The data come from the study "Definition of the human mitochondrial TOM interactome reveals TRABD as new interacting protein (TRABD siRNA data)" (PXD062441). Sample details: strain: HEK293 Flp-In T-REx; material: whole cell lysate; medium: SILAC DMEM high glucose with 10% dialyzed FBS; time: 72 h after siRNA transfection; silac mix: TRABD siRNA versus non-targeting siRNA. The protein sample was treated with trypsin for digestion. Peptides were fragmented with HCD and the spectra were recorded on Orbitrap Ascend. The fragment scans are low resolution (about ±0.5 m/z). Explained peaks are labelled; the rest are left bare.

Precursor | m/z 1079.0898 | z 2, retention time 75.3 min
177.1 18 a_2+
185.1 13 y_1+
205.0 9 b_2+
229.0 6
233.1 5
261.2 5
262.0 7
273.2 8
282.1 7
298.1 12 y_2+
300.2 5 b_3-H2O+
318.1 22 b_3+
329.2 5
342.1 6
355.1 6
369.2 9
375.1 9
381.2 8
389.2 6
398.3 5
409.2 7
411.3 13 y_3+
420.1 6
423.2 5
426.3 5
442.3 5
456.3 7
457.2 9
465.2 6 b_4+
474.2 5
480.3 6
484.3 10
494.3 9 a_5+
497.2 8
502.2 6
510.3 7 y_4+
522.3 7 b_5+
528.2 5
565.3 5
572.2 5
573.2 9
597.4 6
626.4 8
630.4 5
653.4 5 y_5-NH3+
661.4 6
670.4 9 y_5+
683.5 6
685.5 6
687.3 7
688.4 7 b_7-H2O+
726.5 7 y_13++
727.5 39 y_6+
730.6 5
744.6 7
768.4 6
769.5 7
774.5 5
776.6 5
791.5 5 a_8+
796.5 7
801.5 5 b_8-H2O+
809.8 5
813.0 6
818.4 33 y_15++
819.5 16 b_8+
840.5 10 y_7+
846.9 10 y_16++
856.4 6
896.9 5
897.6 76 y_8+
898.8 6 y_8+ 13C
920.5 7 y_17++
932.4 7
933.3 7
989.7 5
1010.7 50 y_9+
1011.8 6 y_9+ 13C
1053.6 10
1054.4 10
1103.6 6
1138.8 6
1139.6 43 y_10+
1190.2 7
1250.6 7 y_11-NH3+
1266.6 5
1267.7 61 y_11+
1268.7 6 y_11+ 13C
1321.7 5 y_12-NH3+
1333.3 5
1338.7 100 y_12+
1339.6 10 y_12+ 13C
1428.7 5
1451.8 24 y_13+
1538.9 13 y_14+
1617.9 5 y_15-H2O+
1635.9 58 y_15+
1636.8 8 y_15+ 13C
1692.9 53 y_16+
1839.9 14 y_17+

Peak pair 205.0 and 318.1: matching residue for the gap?
That is a gap of 113.1, so it matches leucine or isoleucine (L/I) (residue mass 113.1).

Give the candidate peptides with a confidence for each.
- GFLFGPSLAQELGLGC[Carbamidomethyl]VLIR[Label:13C(6)15N(4)] [very high, 99%]

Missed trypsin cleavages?
No.

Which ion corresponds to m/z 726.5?
The signal at m/z 726.5 corresponds to y_13++, namely the last 13 residues (LAQELGLGCVLIR), charge 2+.